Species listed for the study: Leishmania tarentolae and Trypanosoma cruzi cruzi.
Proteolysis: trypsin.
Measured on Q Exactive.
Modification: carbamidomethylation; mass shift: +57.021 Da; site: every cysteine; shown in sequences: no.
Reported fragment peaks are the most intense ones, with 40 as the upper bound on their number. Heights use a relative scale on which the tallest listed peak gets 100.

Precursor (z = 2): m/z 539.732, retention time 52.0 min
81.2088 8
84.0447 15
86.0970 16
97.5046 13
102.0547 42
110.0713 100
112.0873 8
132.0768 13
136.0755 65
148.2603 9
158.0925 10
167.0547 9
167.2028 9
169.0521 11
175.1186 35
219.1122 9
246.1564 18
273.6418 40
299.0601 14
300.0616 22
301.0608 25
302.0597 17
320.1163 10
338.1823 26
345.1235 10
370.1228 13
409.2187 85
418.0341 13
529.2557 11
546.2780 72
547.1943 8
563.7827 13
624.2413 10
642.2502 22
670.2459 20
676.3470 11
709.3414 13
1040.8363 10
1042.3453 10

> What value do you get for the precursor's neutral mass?
1077.449 Da, the result of (m/z minus 1.00728) times 2.

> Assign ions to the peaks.
- 175.1186: y1 +R
- 338.1823: y2 +Y
- 409.2187: y3 +A
- 546.2780: y4 +H
- 273.6418: y4(2+)
- 709.3414: y5 +Y
- 370.1228: b3 +(-17.03)-QEE
- 670.2459: b5 +YH
- 158.0925: y1-17
- 529.2557: y4-17
- 84.0447: a1
- 642.2502: a5
- 102.0547: imm. E
- 110.0713: imm. H
- 112.0873: imm. R-17
- 136.0755: imm. Y

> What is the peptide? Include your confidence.
(-17.03)-QEEYHAYR
Estimated confidence: 99%

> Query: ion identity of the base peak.
Peak m/z 110.0713 -> imm. H: the immonium ion of histidine.

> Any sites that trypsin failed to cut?
No missed cleavages.

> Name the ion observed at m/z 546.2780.
m/z 546.2780 = y4; the last 4 residues (HAYR), charge 1+.